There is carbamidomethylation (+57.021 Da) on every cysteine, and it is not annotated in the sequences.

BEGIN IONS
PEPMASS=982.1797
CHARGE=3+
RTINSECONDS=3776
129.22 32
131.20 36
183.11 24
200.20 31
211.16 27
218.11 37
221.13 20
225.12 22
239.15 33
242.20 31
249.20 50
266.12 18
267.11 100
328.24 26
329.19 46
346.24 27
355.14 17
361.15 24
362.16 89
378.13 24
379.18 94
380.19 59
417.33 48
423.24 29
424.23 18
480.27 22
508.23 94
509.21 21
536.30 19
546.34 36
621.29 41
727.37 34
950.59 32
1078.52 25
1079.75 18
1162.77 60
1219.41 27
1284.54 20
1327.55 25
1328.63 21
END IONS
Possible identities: {"LQHELPAWSERPPTFGTPLLQEAQAK": "highly likely"}
Modifications: none
Formula: C134H206N36O39
Calculated mass: 2943.5243 Da
Backbone bonds with an ion: 9 of 25
From protein: 5'-nucleotidase domain-containing protein 3 (NT5DC3, Q86UY8)
Protein positions: 523-548
Taxon: Homo sapiens
Precursor neutral mass: 2943.517 Da
Specificity: one end was not made by the enzyme
Peaks accounted for: y2-H2O (200.20), y2 (218.11), b2-NH3 (225.12), b2 (242.20), y3-H2O (328.24), y3-NH3 (329.19), y3 (346.24), b3-H2O (361.15), b3-NH3 (362.16), b3 (379.18), y4 (417.33), a4 (480.27), b4 (508.23), b4 isotope (509.21), y5 (546.34), b5 (621.29), y19²⁺ (1078.52), y21²⁺ (1162.77), y22²⁺ (1219.41)

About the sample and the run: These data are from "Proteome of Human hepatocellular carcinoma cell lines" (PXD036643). The sample analysed here came from Homo sapiens. Recorded for this sample: run type: fraction series; strain: HCCLM3; material: cultured cells; health: hepatocellular carcinoma; medium: DMEM with 10% fetal bovine serum; extract: whole-cell lysate tryptic peptides, high-pH reversed-phase fractionated; fraction: 6. Cleavage enzyme: trypsin. The instrument in this experiment was Q Exactive HF; ions were fragmented by HCD. The fragment scans are low resolution (about ±0.5 m/z).